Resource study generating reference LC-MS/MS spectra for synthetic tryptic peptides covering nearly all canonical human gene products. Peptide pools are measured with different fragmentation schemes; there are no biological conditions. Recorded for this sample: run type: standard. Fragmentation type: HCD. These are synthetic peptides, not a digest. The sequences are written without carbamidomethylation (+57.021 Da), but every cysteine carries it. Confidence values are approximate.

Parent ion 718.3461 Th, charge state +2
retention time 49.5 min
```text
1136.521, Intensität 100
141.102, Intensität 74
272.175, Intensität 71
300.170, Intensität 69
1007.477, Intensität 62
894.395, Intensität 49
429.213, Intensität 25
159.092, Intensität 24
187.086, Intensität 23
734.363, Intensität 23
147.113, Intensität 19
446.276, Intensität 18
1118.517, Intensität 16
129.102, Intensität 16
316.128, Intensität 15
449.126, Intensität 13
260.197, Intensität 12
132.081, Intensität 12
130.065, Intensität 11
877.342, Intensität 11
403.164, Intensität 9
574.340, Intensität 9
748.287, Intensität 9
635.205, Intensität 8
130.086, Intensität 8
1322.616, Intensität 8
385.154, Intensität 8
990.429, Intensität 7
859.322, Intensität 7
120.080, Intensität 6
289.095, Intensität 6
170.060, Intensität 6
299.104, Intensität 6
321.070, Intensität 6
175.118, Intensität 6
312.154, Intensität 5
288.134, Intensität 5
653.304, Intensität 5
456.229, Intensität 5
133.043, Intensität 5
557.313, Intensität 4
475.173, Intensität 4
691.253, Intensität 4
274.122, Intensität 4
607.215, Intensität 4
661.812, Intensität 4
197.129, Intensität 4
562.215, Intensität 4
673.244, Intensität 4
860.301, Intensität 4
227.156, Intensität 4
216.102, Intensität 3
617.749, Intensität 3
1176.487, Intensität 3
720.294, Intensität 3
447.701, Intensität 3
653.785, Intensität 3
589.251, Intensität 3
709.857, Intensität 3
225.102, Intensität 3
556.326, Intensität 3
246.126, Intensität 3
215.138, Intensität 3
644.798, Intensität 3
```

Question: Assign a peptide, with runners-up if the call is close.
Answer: LWELCCQWLK - 0.99

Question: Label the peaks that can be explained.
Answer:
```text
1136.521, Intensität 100 [y8]
141.102, Intensität 74 [none]
272.175, Intensität 71 [a2]
300.170, Intensität 69 [b2]
1007.477, Intensität 62 [y7]
894.395, Intensität 49 [y6]
429.213, Intensität 25 [b3]
159.092, Intensität 24 [W immonium]
187.086, Intensität 23 [none]
734.363, Intensität 23 [y5]
147.113, Intensität 19 [y1]
446.276, Intensität 18 [y3]
1118.517, Intensität 16 [y8-H2O]
129.102, Intensität 16 [y1-H2O]
316.128, Intensität 15 [WE internal]
449.126, Intensität 13 [CCQ internal]
260.197, Intensität 12 [y2]
132.081, Intensität 12 [none]
130.065, Intensität 11 [none]
877.342, Intensität 11 [none]
403.164, Intensität 9 [ELC internal]
574.340, Intensität 9 [y4]
748.287, Intensität 9 [none]
635.205, Intensität 8 [CCQW internal]
130.086, Intensität 8 [y1-NH3]
1322.616, Intensität 8 [none]
385.154, Intensität 8 [ELC-H2O internal]
990.429, Intensität 7 [none]
859.322, Intensität 7 [none]
120.080, Intensität 6 [none]
289.095, Intensität 6 [CQ internal]
170.060, Intensität 6 [none]
299.104, Intensität 6 [none]
321.070, Intensität 6 [CC internal]
175.118, Intensität 6 [none]
312.154, Intensität 5 [none]
288.134, Intensität 5 [WE-CO internal]
653.304, Intensität 5 [none]
456.229, Intensität 5 [none]
133.043, Intensität 5 [C(cam) immonium]
557.313, Intensität 4 [y4-NH3]
475.173, Intensität 4 [CQW internal]
691.253, Intensität 4 [none]
274.122, Intensität 4 [LC internal]
607.215, Intensität 4 [none]
661.812, Intensität 4 [none]
197.129, Intensität 4 [none]
562.215, Intensität 4 [LCCQ internal]
673.244, Intensität 4 [none]
860.301, Intensität 4 [none]
227.156, Intensität 4 [none]
216.102, Intensität 3 [none]
617.749, Intensität 3 [none]
1176.487, Intensität 3 [b8]
720.294, Intensität 3 [none]
447.701, Intensität 3 [y6^2]
653.785, Intensität 3 [none]
589.251, Intensität 3 [none]
709.857, Intensität 3 [none]
225.102, Intensität 3 [none]
556.326, Intensität 3 [y4-H2O]
246.126, Intensität 3 [LC-CO internal]
215.138, Intensität 3 [none]
644.798, Intensität 3 [none]
```